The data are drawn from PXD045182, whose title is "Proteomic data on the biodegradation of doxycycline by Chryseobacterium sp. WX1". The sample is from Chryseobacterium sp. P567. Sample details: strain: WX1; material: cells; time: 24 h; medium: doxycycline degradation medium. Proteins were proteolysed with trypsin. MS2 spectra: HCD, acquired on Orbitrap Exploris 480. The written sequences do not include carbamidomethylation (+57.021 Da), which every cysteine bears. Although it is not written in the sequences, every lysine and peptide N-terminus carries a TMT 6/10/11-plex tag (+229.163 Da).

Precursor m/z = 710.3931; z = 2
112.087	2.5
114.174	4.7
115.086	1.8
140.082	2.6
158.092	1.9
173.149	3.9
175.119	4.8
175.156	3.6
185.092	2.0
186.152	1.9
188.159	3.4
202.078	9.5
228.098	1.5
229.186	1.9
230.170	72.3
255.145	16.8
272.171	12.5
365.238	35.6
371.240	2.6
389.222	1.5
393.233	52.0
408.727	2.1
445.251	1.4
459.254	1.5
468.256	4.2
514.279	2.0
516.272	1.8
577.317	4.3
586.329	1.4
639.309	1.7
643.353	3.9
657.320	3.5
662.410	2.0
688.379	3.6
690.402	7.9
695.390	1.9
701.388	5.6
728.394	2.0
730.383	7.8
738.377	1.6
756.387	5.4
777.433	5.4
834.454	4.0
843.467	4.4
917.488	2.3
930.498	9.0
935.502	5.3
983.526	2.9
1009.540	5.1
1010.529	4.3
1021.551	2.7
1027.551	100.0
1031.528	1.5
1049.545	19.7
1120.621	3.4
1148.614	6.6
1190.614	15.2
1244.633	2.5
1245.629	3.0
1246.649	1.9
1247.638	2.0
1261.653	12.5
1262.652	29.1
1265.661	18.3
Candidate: YPSLSGTNVPR
Confidence: 99%
Molecular formula: C60[13C]4H103N16[15N]O19
Mass error: -0.3 ppm
Precursor neutral mass: 1418.772 Da
Order not fixed by the main ion series: none
Labelled peaks:
- imm. R-NH3, 112.087
- y1-NH3+, 158.092
- y1+, 175.119
- internal-PS, 185.092
- whole tag, 230.170
- y2-NH3+, 255.145
- y2+, 272.171
- a1+, 365.238
- y3+, 371.240
- b1+, 393.233
- y4-NH3+, 468.256
- y10++, 514.279
- b3+, 577.317
- y5+, 586.329
- y6+, 643.353
- a4+, 662.410
- b4+, 690.402
- precursor-H2O++, 701.388
- y7+, 730.383
- b5+, 777.433
- b6+, 834.454
- y8+, 843.467
- b7-H2O+, 917.488
- y9+, 930.498
- b7+, 935.502
- y10-H2O+, 1009.540
- y10-NH3+, 1010.529
- a8+, 1021.551
- y10+, 1027.551
- b8-H2O+, 1031.528
- b8+, 1049.545
- a9+, 1120.621
- b9+, 1148.614